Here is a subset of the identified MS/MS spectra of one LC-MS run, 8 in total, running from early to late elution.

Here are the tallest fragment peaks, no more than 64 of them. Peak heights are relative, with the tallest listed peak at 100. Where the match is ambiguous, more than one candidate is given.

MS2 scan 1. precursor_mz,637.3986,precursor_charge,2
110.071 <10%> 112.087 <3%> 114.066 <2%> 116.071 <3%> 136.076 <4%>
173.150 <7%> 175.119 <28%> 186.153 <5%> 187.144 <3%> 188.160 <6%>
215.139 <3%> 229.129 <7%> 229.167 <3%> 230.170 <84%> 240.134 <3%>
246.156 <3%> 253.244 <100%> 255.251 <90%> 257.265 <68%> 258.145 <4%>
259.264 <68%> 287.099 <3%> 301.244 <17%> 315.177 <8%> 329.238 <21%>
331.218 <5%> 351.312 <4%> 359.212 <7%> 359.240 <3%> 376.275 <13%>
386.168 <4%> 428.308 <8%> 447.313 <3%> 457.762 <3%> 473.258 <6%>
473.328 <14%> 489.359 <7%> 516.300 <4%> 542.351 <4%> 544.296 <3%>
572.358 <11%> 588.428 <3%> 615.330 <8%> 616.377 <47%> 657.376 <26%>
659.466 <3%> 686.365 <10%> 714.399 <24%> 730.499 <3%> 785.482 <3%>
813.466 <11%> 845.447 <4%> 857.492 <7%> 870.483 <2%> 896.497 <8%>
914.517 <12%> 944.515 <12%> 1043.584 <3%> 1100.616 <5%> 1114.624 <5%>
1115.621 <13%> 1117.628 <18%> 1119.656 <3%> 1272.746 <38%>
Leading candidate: (+229.16)-ENAAAVLK(+229.16)
Confidence: probable
Peaks accounted for:
110.071 <10%>(?) 112.087 <3%>(?) 114.066 <2%>(?) 116.071 <3%>(?) 136.076 <4%>(?)
173.150 <7%>(?) 175.119 <28%>(?) 186.153 <5%>(?) 187.144 <3%>(?) 188.160 <6%>(?)
215.139 <3%>(?) 229.129 <7%>(?) 229.167 <3%>(?) 230.170 <84%>(cleaved tag) 240.134 <3%>(?)
246.156 <3%>(?) 253.244 <100%>(?) 255.251 <90%>(?) 257.265 <68%>(?) 258.145 <4%>(?)
259.264 <68%>(?) 287.099 <3%>(?) 301.244 <17%>(?) 315.177 <8%>(?) 329.238 <21%>(?)
331.218 <5%>(a1+) 351.312 <4%>(?) 359.212 <7%>(b1+) 359.240 <3%>(?) 376.275 <13%>(y1+)
386.168 <4%>(?) 428.308 <8%>(?) 447.313 <3%>(?) 457.762 <3%>(?) 473.258 <6%>(b2+)
473.328 <14%>(?) 489.359 <7%>(y2+) 516.300 <4%>(a3+) 542.351 <4%>(?) 544.296 <3%>(b3+)
572.358 <11%>(?) 588.428 <3%>(y3+) 615.330 <8%>(b4+) 616.377 <47%>(?) 657.376 <26%>(?)
659.466 <3%>(y4+) 686.365 <10%>(b5+) 714.399 <24%>(?) 730.499 <3%>(y5+) 785.482 <3%>(?)
813.466 <11%>(?) 845.447 <4%>(?) 857.492 <7%>(?) 870.483 <2%>(?) 896.497 <8%>(?)
914.517 <12%>(?) 944.515 <12%>(?) 1043.584 <3%>(?) 1100.616 <5%>(?) 1114.624 <5%>(?)
1115.621 <13%>(?) 1117.628 <18%>(?) 1119.656 <3%>(?) 1272.746 <38%>(?)

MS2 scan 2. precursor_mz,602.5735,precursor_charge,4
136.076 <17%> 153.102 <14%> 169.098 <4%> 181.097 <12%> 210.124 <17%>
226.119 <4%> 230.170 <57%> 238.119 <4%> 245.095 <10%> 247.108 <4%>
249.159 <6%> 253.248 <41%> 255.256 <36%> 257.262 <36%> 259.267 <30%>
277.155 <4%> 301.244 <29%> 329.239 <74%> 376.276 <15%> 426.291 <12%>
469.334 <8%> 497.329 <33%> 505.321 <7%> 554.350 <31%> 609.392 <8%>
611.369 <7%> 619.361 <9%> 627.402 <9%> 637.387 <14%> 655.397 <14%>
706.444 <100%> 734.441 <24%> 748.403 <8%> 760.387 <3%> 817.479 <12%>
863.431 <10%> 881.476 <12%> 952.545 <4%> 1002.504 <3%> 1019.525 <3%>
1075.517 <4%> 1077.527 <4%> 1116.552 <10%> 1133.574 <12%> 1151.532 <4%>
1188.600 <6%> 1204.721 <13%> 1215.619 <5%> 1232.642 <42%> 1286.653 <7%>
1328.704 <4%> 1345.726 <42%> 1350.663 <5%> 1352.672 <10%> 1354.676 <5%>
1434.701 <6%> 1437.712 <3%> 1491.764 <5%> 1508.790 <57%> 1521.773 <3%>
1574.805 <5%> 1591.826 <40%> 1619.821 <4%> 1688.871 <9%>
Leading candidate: (+229.16)-VPAGTPM(+15.99)YLVNRDENEK(+229.16)
Confidence: confident
Peaks accounted for:
136.076 <17%>(Imm-Y) 153.102 <14%>(?) 169.098 <4%>(int(PA)) 181.097 <12%>(?) 210.124 <17%>(?)
226.119 <4%>(int(PAG)) 230.170 <57%>(cleaved tag) 238.119 <4%>(?) 245.095 <10%>(int(PM(+15.99))) 247.108 <4%>(?)
249.159 <6%>(int(YL-CO)) 253.248 <41%>(?) 255.256 <36%>(?) 257.262 <36%>(?) 259.267 <30%>(?)
277.155 <4%>(int(YL)) 301.244 <29%>(a1+) 329.239 <74%>(b1+) 376.276 <15%>(y1+) 426.291 <12%>(b2+)
469.334 <8%>(a3+) 497.329 <33%>(b3+) 505.321 <7%>(y2+) 554.350 <31%>(b4+) 609.392 <8%>(?)
611.369 <7%>(?) 619.361 <9%>(y3+) 627.402 <9%>(a5+) 637.387 <14%>(b5-H2O+) 655.397 <14%>(b5+)
706.444 <100%>(?) 734.441 <24%>(b6-H2O+) 748.403 <8%>(y4+) 760.387 <3%>(?) 817.479 <12%>(?)
863.431 <10%>(y5+) 881.476 <12%>(b7-H2O+) 952.545 <4%>(?) 1002.504 <3%>(y6-NH3+) 1019.525 <3%>(y6+)
1075.517 <4%>(?) 1077.527 <4%>(?) 1116.552 <10%>(y7-NH3+) 1133.574 <12%>(y7+) 1151.532 <4%>(?)
1188.600 <6%>(?) 1204.721 <13%>(?) 1215.619 <5%>(y8-NH3+) 1232.642 <42%>(y8+) 1286.653 <7%>(?)
1328.704 <4%>(y9-NH3+) 1345.726 <42%>(y9+) 1350.663 <5%>(?) 1352.672 <10%>(?) 1354.676 <5%>(?)
1434.701 <6%>(?) 1437.712 <3%>(?) 1491.764 <5%>(y10-NH3+) 1508.790 <57%>(y10+) 1521.773 <3%>(?)
1574.805 <5%>(?) 1591.826 <40%>(y11-CH4SO+) 1619.821 <4%>(?) 1688.871 <9%>(y12-CH4SO+)

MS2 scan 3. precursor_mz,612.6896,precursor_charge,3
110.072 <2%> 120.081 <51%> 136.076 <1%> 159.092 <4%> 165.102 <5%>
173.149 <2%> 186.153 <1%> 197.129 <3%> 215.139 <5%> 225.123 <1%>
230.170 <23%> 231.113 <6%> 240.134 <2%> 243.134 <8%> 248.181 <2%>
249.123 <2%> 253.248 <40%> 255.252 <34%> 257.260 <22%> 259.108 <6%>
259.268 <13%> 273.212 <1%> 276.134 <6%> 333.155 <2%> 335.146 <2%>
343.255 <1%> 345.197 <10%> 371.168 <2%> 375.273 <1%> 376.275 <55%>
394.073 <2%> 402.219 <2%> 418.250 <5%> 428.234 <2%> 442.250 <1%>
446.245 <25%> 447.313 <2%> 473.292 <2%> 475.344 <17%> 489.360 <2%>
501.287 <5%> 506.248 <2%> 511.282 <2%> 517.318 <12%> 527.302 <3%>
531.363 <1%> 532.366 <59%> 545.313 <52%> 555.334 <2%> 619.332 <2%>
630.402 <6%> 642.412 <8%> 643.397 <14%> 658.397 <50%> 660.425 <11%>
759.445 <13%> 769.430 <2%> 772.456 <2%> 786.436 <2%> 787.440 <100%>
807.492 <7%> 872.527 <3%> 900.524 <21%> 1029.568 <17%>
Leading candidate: (+229.16)-DTVLELEFQGVK(+229.16)
Confidence: confident
Peaks accounted for:
110.072 <2%>(?) 120.081 <51%>(Imm-F) 136.076 <1%>(?) 159.092 <4%>(?) 165.102 <5%>(?)
173.149 <2%>(?) 186.153 <1%>(?) 197.129 <3%>(?) 215.139 <5%>(int(LE-CO)) 225.123 <1%>(int(LE-H2O))
230.170 <23%>(cleaved tag) 231.113 <6%>(?) 240.134 <2%>(?) 243.134 <8%>(int(LE)) 248.181 <2%>(?)
249.123 <2%>(?) 253.248 <40%>(?) 255.252 <34%>(?) 257.260 <22%>(?) 259.108 <6%>(?)
259.268 <13%>(?) 273.212 <1%>(?) 276.134 <6%>(int(FQ)) 333.155 <2%>(int(FQG)) 335.146 <2%>(?)
343.255 <1%>(?) 345.197 <10%>(b1+) 371.168 <2%>(?) 375.273 <1%>(?) 376.275 <55%>(y1+)
394.073 <2%>(?) 402.219 <2%>(?) 418.250 <5%>(a2+) 428.234 <2%>(b2-H2O+) 442.250 <1%>(?)
446.245 <25%>(b2+) 447.313 <2%>(?) 473.292 <2%>(?) 475.344 <17%>(y2+) 489.360 <2%>(?)
501.287 <5%>(?) 506.248 <2%>(?) 511.282 <2%>(?) 517.318 <12%>(a3+) 527.302 <3%>(b3-H2O+)
531.363 <1%>(?) 532.366 <59%>(y3+) 545.313 <52%>(b3+) 555.334 <2%>(?) 619.332 <2%>(?)
630.402 <6%>(a4+) 642.412 <8%>(y4-H2O+) 643.397 <14%>(y4-NH3+) 658.397 <50%>(b4+) 660.425 <11%>(y4+)
759.445 <13%>(a5+) 769.430 <2%>(b5-H2O+) 772.456 <2%>(?) 786.436 <2%>(?) 787.440 <100%>(b5+)
807.492 <7%>(y5+) 872.527 <3%>(a6+) 900.524 <21%>(b6+) 1029.568 <17%>(b7+)

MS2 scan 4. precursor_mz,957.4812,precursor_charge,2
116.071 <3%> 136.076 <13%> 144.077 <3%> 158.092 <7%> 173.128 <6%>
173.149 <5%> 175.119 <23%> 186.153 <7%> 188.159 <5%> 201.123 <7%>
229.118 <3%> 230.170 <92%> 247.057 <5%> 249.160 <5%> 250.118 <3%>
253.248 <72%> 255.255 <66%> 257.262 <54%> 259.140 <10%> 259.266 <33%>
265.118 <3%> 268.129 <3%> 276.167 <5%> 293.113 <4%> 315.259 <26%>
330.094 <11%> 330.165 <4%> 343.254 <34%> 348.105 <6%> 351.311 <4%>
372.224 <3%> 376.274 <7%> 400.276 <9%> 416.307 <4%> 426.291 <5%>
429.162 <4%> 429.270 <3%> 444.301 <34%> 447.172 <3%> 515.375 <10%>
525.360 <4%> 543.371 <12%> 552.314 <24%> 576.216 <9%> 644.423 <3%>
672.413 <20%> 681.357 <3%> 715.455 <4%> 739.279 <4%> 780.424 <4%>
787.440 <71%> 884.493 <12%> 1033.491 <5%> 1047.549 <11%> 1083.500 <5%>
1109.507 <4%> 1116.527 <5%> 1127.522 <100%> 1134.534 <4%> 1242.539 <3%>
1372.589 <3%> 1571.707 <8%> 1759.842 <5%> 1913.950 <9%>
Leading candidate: [+229.1629]-LTVEDPC[+45.9877]TVEYITR
Confidence: probable
Peaks accounted for:
116.071 <3%>(?) 136.076 <13%>(Imm-Y) 144.077 <3%>(?) 158.092 <7%>(y1-NH3+) 173.128 <6%>(int(TV-CO))
173.149 <5%>(?) 175.119 <23%>(y1+) 186.153 <7%>(?) 188.159 <5%>(?) 201.123 <7%>(int(TV))
229.118 <3%>(int(VE)) 230.170 <92%>(cleaved tag) 247.057 <5%>(int(PC[+45.9877])) 249.160 <5%>(?) 250.118 <3%>(?)
253.248 <72%>(?) 255.255 <66%>(?) 257.262 <54%>(?) 259.140 <10%>(y2-NH3+) 259.266 <33%>(?)
265.118 <3%>(int(EY-CO)) 268.129 <3%>(?) 276.167 <5%>(y2+) 293.113 <4%>(int(EY)) 315.259 <26%>(a1+)
330.094 <11%>(int(PC[+45.9877]T-H2O)) 330.165 <4%>(int(TVE)) 343.254 <34%>(b1+) 348.105 <6%>(int(PC[+45.9877]T)) 351.311 <4%>(?)
372.224 <3%>(y3-NH3+) 376.274 <7%>(?) 400.276 <9%>(?) 416.307 <4%>(a2+) 426.291 <5%>(b2-H2O+)
429.162 <4%>(?) 429.270 <3%>(?) 444.301 <34%>(b2+) 447.172 <3%>(int(PC[+45.9877]TV)) 515.375 <10%>(a3+)
525.360 <4%>(b3-H2O+) 543.371 <12%>(b3+) 552.314 <24%>(y4+) 576.216 <9%>(int(PC[+45.9877]TVE)) 644.423 <3%>(a4+)
672.413 <20%>(b4+) 681.357 <3%>(y5+) 715.455 <4%>(?) 739.279 <4%>(int(PC[+45.9877]TVEY)) 780.424 <4%>(y6+)
787.440 <71%>(b5+) 884.493 <12%>(b6+) 1033.491 <5%>(b7+) 1047.549 <11%>(?) 1083.500 <5%>(?)
1109.507 <4%>(y9-H2O+) 1116.527 <5%>(b8-H2O+) 1127.522 <100%>(y9+) 1134.534 <4%>(b8+) 1242.539 <3%>(y10+)
1372.589 <3%>(?) 1571.707 <8%>(y13+) 1759.842 <5%>(?) 1913.950 <9%>(prec+)

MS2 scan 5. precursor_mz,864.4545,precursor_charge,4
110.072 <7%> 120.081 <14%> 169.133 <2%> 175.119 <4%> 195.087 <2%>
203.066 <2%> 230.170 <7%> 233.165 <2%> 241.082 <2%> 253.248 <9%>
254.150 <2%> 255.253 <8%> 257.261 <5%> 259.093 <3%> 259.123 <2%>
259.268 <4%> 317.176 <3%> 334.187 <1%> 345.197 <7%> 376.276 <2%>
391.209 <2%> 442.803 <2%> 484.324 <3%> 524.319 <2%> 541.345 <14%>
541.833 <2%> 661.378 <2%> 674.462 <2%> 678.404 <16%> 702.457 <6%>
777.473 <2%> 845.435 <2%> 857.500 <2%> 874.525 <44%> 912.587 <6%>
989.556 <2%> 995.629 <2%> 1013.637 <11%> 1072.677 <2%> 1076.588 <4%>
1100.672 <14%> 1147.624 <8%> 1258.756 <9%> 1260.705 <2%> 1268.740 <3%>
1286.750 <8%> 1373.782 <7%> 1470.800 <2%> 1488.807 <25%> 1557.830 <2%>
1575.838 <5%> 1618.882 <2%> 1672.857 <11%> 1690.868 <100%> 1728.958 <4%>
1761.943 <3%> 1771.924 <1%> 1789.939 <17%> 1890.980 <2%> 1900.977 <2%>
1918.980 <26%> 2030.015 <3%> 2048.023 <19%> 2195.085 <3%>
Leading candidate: (+229.16)-DK(+229.16)PLTSWSDSDVEEFIASDPVHGPVLR
Confidence: confident
Peaks accounted for:
110.072 <7%>(Imm-H) 120.081 <14%>(Imm-F) 169.133 <2%>(?) 175.119 <4%>(y1+) 195.087 <2%>(int(HG))
203.066 <2%>(int(SD)) 230.170 <7%>(cleaved tag) 233.165 <2%>(?) 241.082 <2%>(int(EE-H2O)) 253.248 <9%>(?)
254.150 <2%>(int(GPV)) 255.253 <8%>(?) 257.261 <5%>(?) 259.093 <3%>(int(EE)) 259.123 <2%>(?)
259.268 <4%>(?) 317.176 <3%>(?) 334.187 <1%>(int(PVH)) 345.197 <7%>(b1+) 376.276 <2%>(?)
391.209 <2%>(int(PVHG)) 442.803 <2%>(?) 484.324 <3%>(y4+) 524.319 <2%>(y5-NH3+) 541.345 <14%>(y5+)
541.833 <2%>(b6-H2O++) 661.378 <2%>(y6-NH3+) 674.462 <2%>(a2+) 678.404 <16%>(y6+) 702.457 <6%>(b2+)
777.473 <2%>(y7+) 845.435 <2%>(?) 857.500 <2%>(y8-NH3+) 874.525 <44%>(y8+) 912.587 <6%>(b4+)
989.556 <2%>(y9+) 995.629 <2%>(b5-H2O+) 1013.637 <11%>(b5+) 1072.677 <2%>(a6+) 1076.588 <4%>(y10+)
1100.672 <14%>(b6+) 1147.624 <8%>(y11+) 1258.756 <9%>(a7+) 1260.705 <2%>(y12+) 1268.740 <3%>(b7-H2O+)
1286.750 <8%>(b7+) 1373.782 <7%>(b8+) 1470.800 <2%>(b9-H2O+) 1488.807 <25%>(b9+) 1557.830 <2%>(b10-H2O+)
1575.838 <5%>(b10+) 1618.882 <2%>(?) 1672.857 <11%>(b11-H2O+) 1690.868 <100%>(b11+) 1728.958 <4%>(?)
1761.943 <3%>(a12+) 1771.924 <1%>(b12-H2O+) 1789.939 <17%>(b12+) 1890.980 <2%>(a13+) 1900.977 <2%>(b13-H2O+)
1918.980 <26%>(b13+) 2030.015 <3%>(b14-H2O+) 2048.023 <19%>(b14+) 2195.085 <3%>(b15+)

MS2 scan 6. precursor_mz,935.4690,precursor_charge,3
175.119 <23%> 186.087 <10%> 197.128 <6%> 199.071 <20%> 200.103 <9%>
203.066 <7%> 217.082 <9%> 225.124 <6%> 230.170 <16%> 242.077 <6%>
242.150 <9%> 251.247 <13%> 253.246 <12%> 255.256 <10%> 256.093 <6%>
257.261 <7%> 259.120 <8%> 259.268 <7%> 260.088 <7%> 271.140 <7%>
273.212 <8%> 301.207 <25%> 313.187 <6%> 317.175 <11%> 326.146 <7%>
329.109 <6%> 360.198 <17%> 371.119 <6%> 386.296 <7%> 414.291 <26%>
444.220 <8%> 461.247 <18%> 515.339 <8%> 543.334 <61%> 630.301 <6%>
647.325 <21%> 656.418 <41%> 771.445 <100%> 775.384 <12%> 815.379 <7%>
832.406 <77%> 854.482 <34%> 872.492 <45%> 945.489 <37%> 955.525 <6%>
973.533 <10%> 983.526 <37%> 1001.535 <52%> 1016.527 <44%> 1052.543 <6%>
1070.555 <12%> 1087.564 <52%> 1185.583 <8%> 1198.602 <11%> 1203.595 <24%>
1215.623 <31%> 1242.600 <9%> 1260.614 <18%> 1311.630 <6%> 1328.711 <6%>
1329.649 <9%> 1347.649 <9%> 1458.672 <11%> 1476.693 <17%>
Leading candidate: (+229.16)-AIELDTESDGSEIQAALGQWTGQR
Confidence: confident
Peaks accounted for:
175.119 <23%>(y1+) 186.087 <10%>(int(GQ)) 197.128 <6%>(?) 199.071 <20%>(int(DT-H2O)) 200.103 <9%>(int(QA))
203.066 <7%>(int(SD)) 217.082 <9%>(int(DT)) 225.124 <6%>(?) 230.170 <16%>(cleaved tag) 242.077 <6%>(int(SDG-H2O))
242.150 <9%>(int(IQ)) 251.247 <13%>(?) 253.246 <12%>(?) 255.256 <10%>(?) 256.093 <6%>(?)
257.261 <7%>(?) 259.120 <8%>(?) 259.268 <7%>(?) 260.088 <7%>(int(SDG)) 271.140 <7%>(int(QAA))
273.212 <8%>(a1+) 301.207 <25%>(b1+) 313.187 <6%>(int(IQA)) 317.175 <11%>(?) 326.146 <7%>(?)
329.109 <6%>(?) 360.198 <17%>(y3+) 371.119 <6%>(?) 386.296 <7%>(a2+) 414.291 <26%>(b2+)
444.220 <8%>(y4-NH3+) 461.247 <18%>(y4+) 515.339 <8%>(a3+) 543.334 <61%>(b3+) 630.301 <6%>(y5-NH3+)
647.325 <21%>(y5+) 656.418 <41%>(b4+) 771.445 <100%>(b5+) 775.384 <12%>(y6+) 815.379 <7%>(y7-NH3+)
832.406 <77%>(y7+) 854.482 <34%>(b6-H2O+) 872.492 <45%>(b6+) 945.489 <37%>(y8+) 955.525 <6%>(?)
973.533 <10%>(?) 983.526 <37%>(b7-H2O+) 1001.535 <52%>(b7+) 1016.527 <44%>(y9+) 1052.543 <6%>(?)
1070.555 <12%>(b8-H2O+) 1087.564 <52%>(y10+) 1185.583 <8%>(b9-H2O+) 1198.602 <11%>(y11-NH3+) 1203.595 <24%>(b9+)
1215.623 <31%>(y11+) 1242.600 <9%>(b10-H2O+) 1260.614 <18%>(b10+) 1311.630 <6%>(?) 1328.711 <6%>(y12+)
1329.649 <9%>(b11-H2O+) 1347.649 <9%>(b11+) 1458.672 <11%>(b12-H2O+) 1476.693 <17%>(b12+)

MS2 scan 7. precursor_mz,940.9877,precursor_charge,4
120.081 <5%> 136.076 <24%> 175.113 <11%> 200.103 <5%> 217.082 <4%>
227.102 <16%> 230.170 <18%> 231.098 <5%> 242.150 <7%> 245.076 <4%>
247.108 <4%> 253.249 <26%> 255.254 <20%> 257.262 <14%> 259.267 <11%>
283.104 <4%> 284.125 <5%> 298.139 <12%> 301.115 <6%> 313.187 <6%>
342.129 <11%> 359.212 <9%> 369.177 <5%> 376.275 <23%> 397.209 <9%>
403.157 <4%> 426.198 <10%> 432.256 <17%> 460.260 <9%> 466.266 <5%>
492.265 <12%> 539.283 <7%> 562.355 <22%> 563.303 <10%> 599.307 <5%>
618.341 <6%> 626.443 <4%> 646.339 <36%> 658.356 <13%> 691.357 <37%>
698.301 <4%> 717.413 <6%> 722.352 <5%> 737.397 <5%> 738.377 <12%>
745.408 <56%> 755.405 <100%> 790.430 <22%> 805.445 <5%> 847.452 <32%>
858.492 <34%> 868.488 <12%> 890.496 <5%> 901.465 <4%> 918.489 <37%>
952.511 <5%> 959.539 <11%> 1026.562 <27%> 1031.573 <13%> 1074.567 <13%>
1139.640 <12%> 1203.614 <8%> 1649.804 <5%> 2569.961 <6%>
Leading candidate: (+229.16)-ETWVLTDEGNSYTTLGSPEAQLISAIPPEGISR
Confidence: probable
Peaks accounted for:
120.081 <5%>(?) 136.076 <24%>(Imm-Y) 175.113 <11%>(?) 200.103 <5%>(int(AQ)) 217.082 <4%>(int(TD))
227.102 <16%>(int(PE)) 230.170 <18%>(cleaved tag) 231.098 <5%>(?) 242.150 <7%>(int(QL)) 245.076 <4%>(int(DE))
247.108 <4%>(?) 253.249 <26%>(?) 255.254 <20%>(?) 257.262 <14%>(?) 259.267 <11%>(?)
283.104 <4%>(int(EGN-H2O)) 284.125 <5%>(int(PEG)) 298.139 <12%>(int(PEA)) 301.115 <6%>(int(EGN)) 313.187 <6%>(int(AQL))
342.129 <11%>(?) 359.212 <9%>(b1+) 369.177 <5%>(?) 376.275 <23%>(?) 397.209 <9%>(int(PEGI))
403.157 <4%>(?) 426.198 <10%>(int(PEAQ)) 432.256 <17%>(y4+) 460.260 <9%>(b2+) 466.266 <5%>(?)
492.265 <12%>(?) 539.283 <7%>(int(PEAQL)) 562.355 <22%>(?) 563.303 <10%>(?) 599.307 <5%>(?)
618.341 <6%>(a3+) 626.443 <4%>(?) 646.339 <36%>(b3+) 658.356 <13%>(y6+) 691.357 <37%>(?)
698.301 <4%>(?) 717.413 <6%>(y14-H2O++) 722.352 <5%>(?) 737.397 <5%>(y7-H2O+) 738.377 <12%>(y7-NH3+)
745.408 <56%>(b4+) 755.405 <100%>(y7+) 790.430 <22%>(?) 805.445 <5%>(?) 847.452 <32%>(?)
858.492 <34%>(b5+) 868.488 <12%>(y8+) 890.496 <5%>(?) 901.465 <4%>(?) 918.489 <37%>(?)
952.511 <5%>(?) 959.539 <11%>(b6+) 1026.562 <27%>(y10+) 1031.573 <13%>(?) 1074.567 <13%>(b7+)
1139.640 <12%>(y11+) 1203.614 <8%>(b8+) 1649.804 <5%>(?) 2569.961 <6%>(?)

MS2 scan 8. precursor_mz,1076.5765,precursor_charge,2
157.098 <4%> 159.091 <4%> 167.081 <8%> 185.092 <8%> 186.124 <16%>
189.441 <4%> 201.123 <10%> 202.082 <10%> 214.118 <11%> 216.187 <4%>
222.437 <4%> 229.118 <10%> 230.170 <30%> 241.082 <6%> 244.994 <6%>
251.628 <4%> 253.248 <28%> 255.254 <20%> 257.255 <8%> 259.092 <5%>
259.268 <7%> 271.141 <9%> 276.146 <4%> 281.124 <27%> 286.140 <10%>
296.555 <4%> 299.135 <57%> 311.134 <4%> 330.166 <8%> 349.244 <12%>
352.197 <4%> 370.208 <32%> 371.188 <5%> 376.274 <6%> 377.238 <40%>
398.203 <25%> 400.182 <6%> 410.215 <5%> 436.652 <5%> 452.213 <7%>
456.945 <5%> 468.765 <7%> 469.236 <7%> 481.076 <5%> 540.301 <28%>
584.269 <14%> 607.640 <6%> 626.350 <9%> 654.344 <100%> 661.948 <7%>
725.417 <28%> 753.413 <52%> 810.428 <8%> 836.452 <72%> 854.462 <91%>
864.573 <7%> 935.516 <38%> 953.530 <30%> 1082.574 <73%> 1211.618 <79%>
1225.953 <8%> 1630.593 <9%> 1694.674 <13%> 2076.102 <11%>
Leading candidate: (+229.16)-FYNVTVEELPSNVADLL
Confidence: confident
Peaks accounted for:
157.098 <4%>(int(PS-CO)) 159.091 <4%>(?) 167.081 <8%>(int(PS-H2O)) 185.092 <8%>(int(PS)) 186.124 <16%>(int(NV-CO))
189.441 <4%>(?) 201.123 <10%>(int(VT)) 202.082 <10%>(int(SN)) 214.118 <11%>(int(NV)) 216.187 <4%>(?)
222.437 <4%>(?) 229.118 <10%>(int(VE)) 230.170 <30%>(cleaved tag) 241.082 <6%>(int(EE-H2O)) 244.994 <6%>(?)
251.628 <4%>(?) 253.248 <28%>(?) 255.254 <20%>(?) 257.255 <8%>(?) 259.092 <5%>(int(EE))
259.268 <7%>(?) 271.141 <9%>(?) 276.146 <4%>(?) 281.124 <27%>(int(PSN-H2O)) 286.140 <10%>(int(VAD))
296.555 <4%>(?) 299.135 <57%>(int(PSN)) 311.134 <4%>(?) 330.166 <8%>(int(TVE)) 349.244 <12%>(a1+)
352.197 <4%>(?) 370.208 <32%>(?) 371.188 <5%>(?) 376.274 <6%>(?) 377.238 <40%>(b1+)
398.203 <25%>(int(PSNV)) 400.182 <6%>(int(NVAD)) 410.215 <5%>(?) 436.652 <5%>(?) 452.213 <7%>(?)
456.945 <5%>(?) 468.765 <7%>(?) 469.236 <7%>(?) 481.076 <5%>(?) 540.301 <28%>(b2+)
584.269 <14%>(int(PSNVAD)) 607.640 <6%>(?) 626.350 <9%>(a3+) 654.344 <100%>(b3+) 661.948 <7%>(?)
725.417 <28%>(a4+) 753.413 <52%>(b4+) 810.428 <8%>(?) 836.452 <72%>(b5-H2O+) 854.462 <91%>(b5+)
864.573 <7%>(?) 935.516 <38%>(b6-H2O+) 953.530 <30%>(b6+) 1082.574 <73%>(b7+) 1211.618 <79%>(b8+)
1225.953 <8%>(?) 1630.593 <9%>(?) 1694.674 <13%>(?) 2076.102 <11%>(?)

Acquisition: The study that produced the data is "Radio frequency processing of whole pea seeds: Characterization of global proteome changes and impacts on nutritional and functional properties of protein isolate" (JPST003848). The analysed material came from Lathyrus oleraceus subsp. oleraceus. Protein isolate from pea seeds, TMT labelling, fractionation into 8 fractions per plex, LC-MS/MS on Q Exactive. Conditions of this sample: material: seed protein isolate. Proteolysis: trypsin. The data come from Q Exactive.